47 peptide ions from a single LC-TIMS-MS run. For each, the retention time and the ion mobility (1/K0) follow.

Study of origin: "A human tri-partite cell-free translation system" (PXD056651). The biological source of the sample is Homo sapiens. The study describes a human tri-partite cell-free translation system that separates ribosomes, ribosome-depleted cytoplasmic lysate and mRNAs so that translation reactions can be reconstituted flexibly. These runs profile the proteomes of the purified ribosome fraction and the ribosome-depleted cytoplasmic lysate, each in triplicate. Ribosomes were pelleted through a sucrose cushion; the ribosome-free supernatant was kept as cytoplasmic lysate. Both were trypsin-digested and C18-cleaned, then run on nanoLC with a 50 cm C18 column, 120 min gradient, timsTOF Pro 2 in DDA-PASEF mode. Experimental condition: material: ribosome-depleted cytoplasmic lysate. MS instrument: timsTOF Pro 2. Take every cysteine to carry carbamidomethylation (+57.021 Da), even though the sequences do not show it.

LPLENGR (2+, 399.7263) RT 25.6 min; 1/K0 = 0.763
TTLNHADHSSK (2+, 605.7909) RT 7.2 min; 1/K0 = 0.926
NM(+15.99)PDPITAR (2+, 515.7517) RT 25.1 min; 1/K0 = 0.820
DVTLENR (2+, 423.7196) RT 21.4 min; 1/K0 = 0.759
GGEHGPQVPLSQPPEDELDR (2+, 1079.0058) RT 55.3 min; 1/K0 = 1.179
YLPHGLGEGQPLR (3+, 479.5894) RT 47.0 min; 1/K0 = 0.761
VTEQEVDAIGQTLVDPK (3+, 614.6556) RT 77.3 min; 1/K0 = 0.896
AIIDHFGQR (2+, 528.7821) RT 36.1 min; 1/K0 = 0.863
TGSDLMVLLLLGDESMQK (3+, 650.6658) RT 105.1 min; 1/K0 = 0.951
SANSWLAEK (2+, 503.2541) RT 37.6 min; 1/K0 = 0.817
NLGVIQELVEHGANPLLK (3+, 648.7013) RT 101.9 min; 1/K0 = 0.916
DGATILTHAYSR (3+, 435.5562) RT 43.2 min; 1/K0 = 0.766
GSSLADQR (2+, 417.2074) RT 10.5 min; 1/K0 = 0.745
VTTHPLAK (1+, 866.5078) RT 11.0 min; 1/K0 = 1.170
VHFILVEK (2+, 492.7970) RT 51.8 min; 1/K0 = 0.836
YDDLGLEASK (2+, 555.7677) RT 41.7 min; 1/K0 = 0.856
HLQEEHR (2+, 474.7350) RT 3.4 min; 1/K0 = 0.794
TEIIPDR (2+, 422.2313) RT 33.4 min; 1/K0 = 0.742
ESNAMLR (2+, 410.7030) RT 17.3 min; 1/K0 = 0.753
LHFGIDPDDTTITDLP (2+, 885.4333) RT 98.1 min; 1/K0 = 1.125
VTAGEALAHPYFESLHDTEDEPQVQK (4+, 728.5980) RT 65.0 min; 1/K0 = 0.945
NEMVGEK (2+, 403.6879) RT 11.3 min; 1/K0 = 0.738
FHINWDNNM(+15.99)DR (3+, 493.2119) RT 47.6 min; 1/K0 = 0.748
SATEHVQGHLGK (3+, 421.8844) RT 9.9 min; 1/K0 = 0.711
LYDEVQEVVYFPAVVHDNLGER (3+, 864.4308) RT 96.6 min; 1/K0 = 1.087
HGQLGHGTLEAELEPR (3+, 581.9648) RT 40.2 min; 1/K0 = 0.860
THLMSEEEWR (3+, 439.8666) RT 36.5 min; 1/K0 = 0.729
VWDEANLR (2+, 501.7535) RT 41.7 min; 1/K0 = 0.820
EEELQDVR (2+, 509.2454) RT 24.5 min; 1/K0 = 0.825
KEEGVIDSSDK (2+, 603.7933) RT 12.1 min; 1/K0 = 0.858
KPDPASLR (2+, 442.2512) RT 14.1 min; 1/K0 = 0.778
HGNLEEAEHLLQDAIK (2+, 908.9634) RT 76.4 min; 1/K0 = 1.175
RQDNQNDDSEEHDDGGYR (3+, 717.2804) RT 9.2 min; 1/K0 = 0.876
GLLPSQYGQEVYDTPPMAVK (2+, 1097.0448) RT 84.2 min; 1/K0 = 1.216
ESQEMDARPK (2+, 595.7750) RT 10.0 min; 1/K0 = 0.876
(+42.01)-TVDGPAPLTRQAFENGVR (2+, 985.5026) RT 66.3 min; 1/K0 = 1.146
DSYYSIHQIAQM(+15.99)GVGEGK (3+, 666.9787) RT 56.3 min; 1/K0 = 0.900
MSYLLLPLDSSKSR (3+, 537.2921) RT 87.3 min; 1/K0 = 0.802
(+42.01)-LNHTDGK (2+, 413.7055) RT 2.3 min; 1/K0 = 0.750
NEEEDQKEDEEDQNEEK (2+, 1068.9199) RT 9.2 min; 1/K0 = 1.133
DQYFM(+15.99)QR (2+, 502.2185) RT 25.5 min; 1/K0 = 0.814
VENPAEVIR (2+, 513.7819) RT 43.7 min; 1/K0 = 0.831
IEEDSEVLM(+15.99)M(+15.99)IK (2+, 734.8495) RT 59.4 min; 1/K0 = 1.023
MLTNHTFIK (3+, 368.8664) RT 36.6 min; 1/K0 = 0.723
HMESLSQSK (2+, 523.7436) RT 10.2 min; 1/K0 = 0.845
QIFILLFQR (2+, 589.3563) RT 104.0 min; 1/K0 = 0.898
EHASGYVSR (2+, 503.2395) RT 9.4 min; 1/K0 = 0.811